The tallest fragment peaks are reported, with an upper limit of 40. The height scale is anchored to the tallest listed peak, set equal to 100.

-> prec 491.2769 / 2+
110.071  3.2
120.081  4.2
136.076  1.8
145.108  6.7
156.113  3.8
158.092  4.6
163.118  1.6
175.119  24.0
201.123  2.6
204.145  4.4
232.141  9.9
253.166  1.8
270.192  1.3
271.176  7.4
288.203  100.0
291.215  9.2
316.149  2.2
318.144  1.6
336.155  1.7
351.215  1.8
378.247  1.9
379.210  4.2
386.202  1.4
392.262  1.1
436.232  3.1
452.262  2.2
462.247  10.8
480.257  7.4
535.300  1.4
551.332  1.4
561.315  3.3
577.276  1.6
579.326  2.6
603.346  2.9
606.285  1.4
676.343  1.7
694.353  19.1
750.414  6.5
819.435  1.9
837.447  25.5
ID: [+144.1021]-SFTVDIR
How sure: near certain
Molecular formula: C41[13C]3H72N11[15N]O13
Error: -2.1 ppm
Source protein: Vigilin (Hdlbp, Q8VDJ3)
Location: 727-733
Precursor neutral mass: 980.539 Da
Order not fixed by the main ion series: none
Peak assignments: 288.203: y2; 175.119: y1; 694.353: b5; 462.247: b3-H2O; 232.141: b1; 271.176: y2-NH3; 480.257: b3; 145.108: tag ion; 750.414: y6; 158.092: y1-NH3; 204.145: a1; 120.081: Imm-F; 379.210: b2; 561.315: b4-H2O; 603.346: y5; 201.123: int. TV; 579.326: b4; 452.262: a3; 316.149: int. TVD; 351.215: a2; 676.343: b5-H2O; 551.332: a4; 386.202: y3-NH3; 270.192: y2-H2O

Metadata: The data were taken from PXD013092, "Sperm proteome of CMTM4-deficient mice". The specimen is from Mus musculus. Sample conditions: material: sperm; itraq mix: Cmtm4 knockout and wild type. Peptides were produced with trypsin as the protease. What were the spectra measured on? Q Exactive.